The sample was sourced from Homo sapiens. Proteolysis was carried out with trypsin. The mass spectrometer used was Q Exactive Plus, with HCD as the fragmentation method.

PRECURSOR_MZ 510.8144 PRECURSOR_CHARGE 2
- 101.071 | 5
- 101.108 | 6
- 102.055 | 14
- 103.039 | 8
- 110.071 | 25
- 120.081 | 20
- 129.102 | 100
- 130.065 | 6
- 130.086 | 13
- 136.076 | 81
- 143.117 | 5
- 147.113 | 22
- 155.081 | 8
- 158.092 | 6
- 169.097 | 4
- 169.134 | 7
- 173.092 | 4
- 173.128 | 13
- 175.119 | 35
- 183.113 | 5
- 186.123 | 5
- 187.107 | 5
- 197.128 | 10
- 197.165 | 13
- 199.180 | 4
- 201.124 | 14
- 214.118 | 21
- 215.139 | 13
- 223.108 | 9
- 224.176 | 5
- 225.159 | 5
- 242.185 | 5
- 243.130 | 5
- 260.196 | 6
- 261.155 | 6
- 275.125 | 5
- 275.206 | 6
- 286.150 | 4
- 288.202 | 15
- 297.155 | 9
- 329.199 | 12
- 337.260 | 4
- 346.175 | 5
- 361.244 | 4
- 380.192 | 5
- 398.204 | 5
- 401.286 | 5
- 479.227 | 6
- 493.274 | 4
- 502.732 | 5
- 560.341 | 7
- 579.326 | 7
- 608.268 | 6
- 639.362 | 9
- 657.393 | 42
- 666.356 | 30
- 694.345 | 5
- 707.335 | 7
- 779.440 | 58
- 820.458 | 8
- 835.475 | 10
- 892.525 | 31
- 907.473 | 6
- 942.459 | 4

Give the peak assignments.
136.076  Y immonium
779.440  y6
175.119  y1
892.525  y7
666.356  y5
579.326  y4
101.108  a1
158.092  y1-NH3
224.176  b2-H2O
101.071  Q immonium
242.185  b2
225.159  b2-NH3
337.260  b3-H2O
286.150  y2-NH3

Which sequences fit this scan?
KLLSYIQR, probability 0.99
Probable co-eluting peptide: LSYPAQTLK (2+, m/z 510.79): y1 147.113, b2 201.124, y2 260.196, y3 361.244, y5 560.341, y6 657.393, y7 820.458